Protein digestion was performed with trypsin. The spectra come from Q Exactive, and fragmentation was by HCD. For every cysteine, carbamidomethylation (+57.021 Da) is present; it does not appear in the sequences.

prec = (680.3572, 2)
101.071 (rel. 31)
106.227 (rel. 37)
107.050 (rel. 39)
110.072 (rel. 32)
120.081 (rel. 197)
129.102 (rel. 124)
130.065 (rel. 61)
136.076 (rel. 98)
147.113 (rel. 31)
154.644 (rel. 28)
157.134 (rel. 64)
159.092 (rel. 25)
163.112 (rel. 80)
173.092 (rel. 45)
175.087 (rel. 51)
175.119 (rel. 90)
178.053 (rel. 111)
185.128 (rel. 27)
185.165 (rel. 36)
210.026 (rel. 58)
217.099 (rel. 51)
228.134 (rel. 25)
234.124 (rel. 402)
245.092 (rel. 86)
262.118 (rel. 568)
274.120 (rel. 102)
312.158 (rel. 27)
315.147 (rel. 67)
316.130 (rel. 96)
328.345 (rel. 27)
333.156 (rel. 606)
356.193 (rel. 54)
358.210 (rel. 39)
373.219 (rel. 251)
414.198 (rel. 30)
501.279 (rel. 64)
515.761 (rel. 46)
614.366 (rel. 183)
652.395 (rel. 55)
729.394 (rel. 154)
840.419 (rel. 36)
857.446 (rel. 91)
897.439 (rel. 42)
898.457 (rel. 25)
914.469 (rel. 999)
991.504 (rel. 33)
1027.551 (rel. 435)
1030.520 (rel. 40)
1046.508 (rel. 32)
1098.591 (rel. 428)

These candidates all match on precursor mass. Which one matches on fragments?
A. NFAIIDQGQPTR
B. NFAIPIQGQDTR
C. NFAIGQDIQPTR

NFAIGQDIQPTR, choice C. b and y ions matched: 8 for A, 6 for B and 11 for C.

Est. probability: 99%
Assigned peaks: 101.071 Imm-Q, 120.081 Imm-F, 157.134 int AI-28, 175.119 y1, 185.128 int AI, 234.124 a2, 245.092 b2-17, 262.118 b2, 315.147 b3-18, 316.130 b3-17, 333.156 b3, 356.193 y3-17, 373.219 y3, 414.198 int IGQD, 501.279 y4, 614.366 y5, 729.394 y6, 840.419 y7-17, 857.446 y7, 897.439 y8-17, 914.469 y8, 1027.551 y9, 1098.591 y10